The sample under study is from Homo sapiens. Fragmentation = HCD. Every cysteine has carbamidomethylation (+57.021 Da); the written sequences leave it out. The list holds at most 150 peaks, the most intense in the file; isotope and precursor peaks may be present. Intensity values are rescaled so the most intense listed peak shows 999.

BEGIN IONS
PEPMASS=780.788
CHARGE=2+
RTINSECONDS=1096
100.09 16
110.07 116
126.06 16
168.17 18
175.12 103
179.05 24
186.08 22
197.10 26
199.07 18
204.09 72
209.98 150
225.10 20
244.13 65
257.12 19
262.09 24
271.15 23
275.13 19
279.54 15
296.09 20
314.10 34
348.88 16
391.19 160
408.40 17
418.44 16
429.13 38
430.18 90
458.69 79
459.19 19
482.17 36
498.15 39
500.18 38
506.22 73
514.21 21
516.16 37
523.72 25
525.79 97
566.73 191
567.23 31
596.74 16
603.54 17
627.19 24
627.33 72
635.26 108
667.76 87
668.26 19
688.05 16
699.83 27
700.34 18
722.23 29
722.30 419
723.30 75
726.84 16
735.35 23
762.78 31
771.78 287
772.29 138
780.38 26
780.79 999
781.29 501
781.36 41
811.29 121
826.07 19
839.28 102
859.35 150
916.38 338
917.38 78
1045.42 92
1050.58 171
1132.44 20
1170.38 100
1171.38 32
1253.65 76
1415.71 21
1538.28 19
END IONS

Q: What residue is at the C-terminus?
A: R, that is, arginine.

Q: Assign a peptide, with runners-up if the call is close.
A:
1. [-17.0265]-QDSDSEGHSEDSER, 99%

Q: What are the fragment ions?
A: 780.79 parent^2 | 781.29 parent^2 iso1 | 722.30 y6 | 916.38 y8 | 771.78 parent-18^2 | 566.73 y10^2 | 391.19 y3 | 859.35 y7 | 772.29 parent-18^2 iso1 | 811.29 a8 | 110.07 imm(H) | 635.26 y5 | 175.12 y1 | 839.28 b8 | 1170.38 b11 | 1045.42 y9 | 430.18 y7^2 | 667.76 y12^2 | 458.69 y8^2 | 917.38 y8 iso1 | 723.30 y6 iso1 | 506.22 y4 | 498.15 b5-18 | 429.13 b4 | 516.16 b5 | 314.10 b3 | 1171.38 b11 iso1 | 567.23 y10^2 iso1 | 197.10 internal HS-28 | 627.19 b6-18 | 514.21 y9-18^2 | 225.10 internal HS | 1132.44 y10 | 296.09 b3-18 | 459.19 y8^2 iso1 | 668.26 y12^2 iso1 | 199.07 a2

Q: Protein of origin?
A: Filaggrin (FLG, P20930), residues 948 to 961.

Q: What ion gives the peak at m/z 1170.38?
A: m/z: 1170.38 | Ion: b11 | Description: the first 11 residues (QDSDSEGHSED), charge 1+

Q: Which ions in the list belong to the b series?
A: b3, b4, b5, b8 and b11.

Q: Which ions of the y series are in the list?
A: y1, y3, y4, y5, y6, y7, y8, y9, y10 and y12.